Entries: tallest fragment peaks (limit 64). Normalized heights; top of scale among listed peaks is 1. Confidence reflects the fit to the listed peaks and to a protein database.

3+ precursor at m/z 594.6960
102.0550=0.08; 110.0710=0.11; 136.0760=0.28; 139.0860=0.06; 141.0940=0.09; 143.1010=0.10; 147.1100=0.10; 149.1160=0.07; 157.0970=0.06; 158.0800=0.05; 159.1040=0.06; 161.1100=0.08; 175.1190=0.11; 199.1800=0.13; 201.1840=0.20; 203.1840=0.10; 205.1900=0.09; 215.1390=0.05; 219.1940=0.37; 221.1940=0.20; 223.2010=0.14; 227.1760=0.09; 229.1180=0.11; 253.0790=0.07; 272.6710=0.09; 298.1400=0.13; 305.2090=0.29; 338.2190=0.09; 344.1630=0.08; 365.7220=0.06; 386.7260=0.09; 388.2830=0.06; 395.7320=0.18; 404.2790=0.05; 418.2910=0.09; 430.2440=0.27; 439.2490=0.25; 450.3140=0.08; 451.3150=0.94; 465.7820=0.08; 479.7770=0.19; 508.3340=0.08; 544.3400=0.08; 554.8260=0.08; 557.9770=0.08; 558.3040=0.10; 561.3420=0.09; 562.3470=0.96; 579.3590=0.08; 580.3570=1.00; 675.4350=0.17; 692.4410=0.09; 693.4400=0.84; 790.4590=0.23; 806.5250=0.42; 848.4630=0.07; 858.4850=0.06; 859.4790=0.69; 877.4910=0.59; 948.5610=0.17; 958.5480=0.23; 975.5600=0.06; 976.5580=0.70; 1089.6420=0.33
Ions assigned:
y1+ 451.3150
y2+ 580.3570
y3+ 693.4400
y4+ 806.5250
b2+ 562.3470
b3+ 675.4350
b3++ 338.2190
b4+ 790.4590
b4++ 395.7320
b5+ 877.4910
b5++ 439.2490
b6+ 976.5580
b7+ 1089.6420
b2-H2O+ 544.3400
b2-H2O++ 272.6710
b4-H2O++ 386.7260
b5-H2O+ 859.4790
b5-H2O++ 430.2440
b6-H2O+ 958.5480
b6-H2O++ 479.7770
a1+ 102.0550
a6+ 948.5610
int LL-CO 199.1800
int LL 227.1760
int LD 229.1180
cleaved tag 305.2090
Rank 1: (+42.01)-SK(+304.21)LDSVLLEK(+304.21), 99%
Calculated monoisotopic mass: 1781.0760 Da
Error: -5.5 ppm
Share of listed intensity explained: 71%
Cleavages seen: 8 of 9
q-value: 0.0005
Neutral mass: 1781.066 Da
Order taken from the database: S1-K2

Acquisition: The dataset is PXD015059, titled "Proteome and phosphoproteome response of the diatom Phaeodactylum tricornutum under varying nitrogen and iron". The sample material stems from Phaeodactylum tricornutum. Sample details: material: cells. Digestion protease: trypsin. Recorded on LTQ Orbitrap Velos.